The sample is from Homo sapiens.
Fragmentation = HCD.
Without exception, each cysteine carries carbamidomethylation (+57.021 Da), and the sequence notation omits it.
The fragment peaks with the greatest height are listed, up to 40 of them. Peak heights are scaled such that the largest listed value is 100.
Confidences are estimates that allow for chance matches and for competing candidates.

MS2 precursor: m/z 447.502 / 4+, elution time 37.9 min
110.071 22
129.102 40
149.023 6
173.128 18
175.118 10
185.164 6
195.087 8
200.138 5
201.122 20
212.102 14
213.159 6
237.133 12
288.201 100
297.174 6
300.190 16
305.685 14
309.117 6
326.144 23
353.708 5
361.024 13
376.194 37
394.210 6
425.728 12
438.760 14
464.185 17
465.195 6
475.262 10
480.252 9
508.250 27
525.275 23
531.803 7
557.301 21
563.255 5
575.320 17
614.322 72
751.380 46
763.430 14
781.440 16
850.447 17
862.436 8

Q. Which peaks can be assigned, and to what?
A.
175.118 y1 +R
288.201 y2 +L
557.301 y5 +PGD
614.322 y6 +G
751.380 y7 +H
376.194 y7++
850.447 y8 +V
425.728 y8++
475.262 y9++ +V
531.803 y10++ +L
575.320 y11++ +S
200.138 b2 +AK
525.275 b5 +PNN
394.210 b4-NH3
508.250 b5-NH3
173.128 int. LS-CO
185.164 int. LV-CO
195.087 int. HG
201.122 int. LS
212.102 int. PN
213.159 int. LV
237.133 int. VH
300.190 int. SLV
326.144 int. PNN
110.071 immonium H

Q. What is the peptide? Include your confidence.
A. AKPNNLSLVVHGPGDLR [0.99]

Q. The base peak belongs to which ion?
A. At m/z 288.201: y2, corresponding to the last 2 residues (LR), charge 1+.